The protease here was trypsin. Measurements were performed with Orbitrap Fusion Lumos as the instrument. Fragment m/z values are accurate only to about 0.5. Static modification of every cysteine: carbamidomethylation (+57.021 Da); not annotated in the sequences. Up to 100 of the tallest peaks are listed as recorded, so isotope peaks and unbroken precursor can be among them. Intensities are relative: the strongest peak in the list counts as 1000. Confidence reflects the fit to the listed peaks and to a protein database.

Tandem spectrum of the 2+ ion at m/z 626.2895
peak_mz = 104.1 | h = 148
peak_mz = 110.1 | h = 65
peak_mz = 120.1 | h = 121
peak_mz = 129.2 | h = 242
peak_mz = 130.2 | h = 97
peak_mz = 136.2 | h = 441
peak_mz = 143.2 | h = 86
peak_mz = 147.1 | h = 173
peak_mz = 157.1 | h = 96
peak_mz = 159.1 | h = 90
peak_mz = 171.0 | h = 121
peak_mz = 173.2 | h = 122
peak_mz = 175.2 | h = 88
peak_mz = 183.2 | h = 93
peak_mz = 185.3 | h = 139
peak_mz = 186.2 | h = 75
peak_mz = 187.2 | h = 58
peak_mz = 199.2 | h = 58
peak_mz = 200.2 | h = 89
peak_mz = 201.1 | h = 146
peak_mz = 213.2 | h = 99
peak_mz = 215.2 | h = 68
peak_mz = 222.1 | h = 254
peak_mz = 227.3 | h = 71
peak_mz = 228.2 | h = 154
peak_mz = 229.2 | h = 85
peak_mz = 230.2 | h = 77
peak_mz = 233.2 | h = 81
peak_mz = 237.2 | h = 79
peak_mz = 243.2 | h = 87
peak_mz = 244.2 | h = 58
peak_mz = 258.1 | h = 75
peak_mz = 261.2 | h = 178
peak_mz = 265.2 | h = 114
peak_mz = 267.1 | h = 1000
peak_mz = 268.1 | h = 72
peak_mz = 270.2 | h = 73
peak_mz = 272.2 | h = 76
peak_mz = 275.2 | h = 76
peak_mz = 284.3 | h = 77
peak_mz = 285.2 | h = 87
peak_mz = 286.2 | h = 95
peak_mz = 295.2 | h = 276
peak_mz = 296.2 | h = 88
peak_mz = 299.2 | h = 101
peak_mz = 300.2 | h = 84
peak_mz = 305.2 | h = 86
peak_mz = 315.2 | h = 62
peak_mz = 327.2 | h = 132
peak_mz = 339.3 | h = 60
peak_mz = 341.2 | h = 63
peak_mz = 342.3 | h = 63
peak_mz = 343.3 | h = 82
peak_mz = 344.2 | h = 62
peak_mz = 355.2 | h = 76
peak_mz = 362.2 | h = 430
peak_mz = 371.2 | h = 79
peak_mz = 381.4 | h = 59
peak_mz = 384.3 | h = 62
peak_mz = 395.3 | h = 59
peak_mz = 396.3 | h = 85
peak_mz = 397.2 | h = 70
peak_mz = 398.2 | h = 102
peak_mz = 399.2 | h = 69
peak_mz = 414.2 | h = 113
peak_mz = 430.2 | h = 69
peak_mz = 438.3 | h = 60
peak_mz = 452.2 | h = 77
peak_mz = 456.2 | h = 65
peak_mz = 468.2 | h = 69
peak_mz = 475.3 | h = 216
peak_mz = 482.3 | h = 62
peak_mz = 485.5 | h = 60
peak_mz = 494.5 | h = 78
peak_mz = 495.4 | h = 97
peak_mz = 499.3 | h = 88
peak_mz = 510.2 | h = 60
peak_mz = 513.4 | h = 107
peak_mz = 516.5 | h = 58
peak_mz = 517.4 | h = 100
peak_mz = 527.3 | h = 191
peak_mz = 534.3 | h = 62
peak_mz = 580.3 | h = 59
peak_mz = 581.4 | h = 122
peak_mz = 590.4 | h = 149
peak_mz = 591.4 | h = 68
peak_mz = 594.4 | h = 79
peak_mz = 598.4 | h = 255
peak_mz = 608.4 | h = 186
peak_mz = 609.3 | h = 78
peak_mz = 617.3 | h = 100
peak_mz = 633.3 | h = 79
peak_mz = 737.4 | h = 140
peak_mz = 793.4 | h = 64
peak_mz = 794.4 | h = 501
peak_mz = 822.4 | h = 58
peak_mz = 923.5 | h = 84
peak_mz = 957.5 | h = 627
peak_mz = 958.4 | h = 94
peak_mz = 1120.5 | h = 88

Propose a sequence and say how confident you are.
MYYGFDIGGTK
Match confidence: almost certain
Next best: none close

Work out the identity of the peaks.
147.1 y1 +K
305.2 y3 +GT
362.2 y4 +G
475.3 y5 +I
590.4 y6 +D
737.4 y7 +F
794.4 y8 +G
957.5 y9 +Y
1120.5 y10 +Y
295.2 b2 +MY
129.2 y1-H2O
267.1 a2
430.2 a3
617.3 parent-H2O 2+
120.1 F immonium
136.2 Y immonium
591.4 y6 isotope
958.4 y9 isotope

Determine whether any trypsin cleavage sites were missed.
There are none.

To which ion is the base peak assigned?
For m/z 267.1, the assignment is a2: the first 2 residues (MY), charge 1+, minus CO.

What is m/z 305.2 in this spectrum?
m/z 305.2 is identified as y3, representing the last 3 residues (GTK), charge 1+.